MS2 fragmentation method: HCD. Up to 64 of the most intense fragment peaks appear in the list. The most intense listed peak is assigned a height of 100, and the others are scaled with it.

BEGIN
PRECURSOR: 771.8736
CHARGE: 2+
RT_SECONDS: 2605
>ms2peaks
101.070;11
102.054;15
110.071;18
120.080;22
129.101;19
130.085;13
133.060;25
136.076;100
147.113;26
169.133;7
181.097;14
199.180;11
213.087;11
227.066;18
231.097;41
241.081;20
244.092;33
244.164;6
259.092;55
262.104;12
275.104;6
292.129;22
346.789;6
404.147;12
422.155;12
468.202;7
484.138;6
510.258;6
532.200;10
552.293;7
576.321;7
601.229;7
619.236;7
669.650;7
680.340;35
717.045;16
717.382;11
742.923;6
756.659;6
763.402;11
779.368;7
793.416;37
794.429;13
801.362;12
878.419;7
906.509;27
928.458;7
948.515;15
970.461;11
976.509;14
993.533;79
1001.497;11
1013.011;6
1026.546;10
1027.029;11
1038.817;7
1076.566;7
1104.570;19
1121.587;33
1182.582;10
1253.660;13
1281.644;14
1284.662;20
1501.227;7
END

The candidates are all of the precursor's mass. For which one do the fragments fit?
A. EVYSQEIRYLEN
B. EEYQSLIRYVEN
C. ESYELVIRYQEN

B, sequence EEYQSLIRYVEN.

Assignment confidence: 99%
Matched peaks:
101.070	Q immonium
102.054	a1+
133.060	y1+
136.076	Y immonium
231.097	a2+
241.081	b2-H2O+
244.092	y2-H2O+
259.092	b2+
262.104	y2+
292.129	int(YQ)
404.147	b3-H2O+
422.155	b3+
510.258	b8++
532.200	b4-H2O+
552.293	y9-H2O++
619.236	b5-H2O+
680.340	y5+
793.416	y6+
906.509	y7+
976.509	y8-NH3+
993.533	y8+
1001.497	b8-H2O+
1104.570	y9-NH3+
1121.587	y9+
1182.582	b9+
1253.660	a10+
1281.644	b10+
1284.662	y10+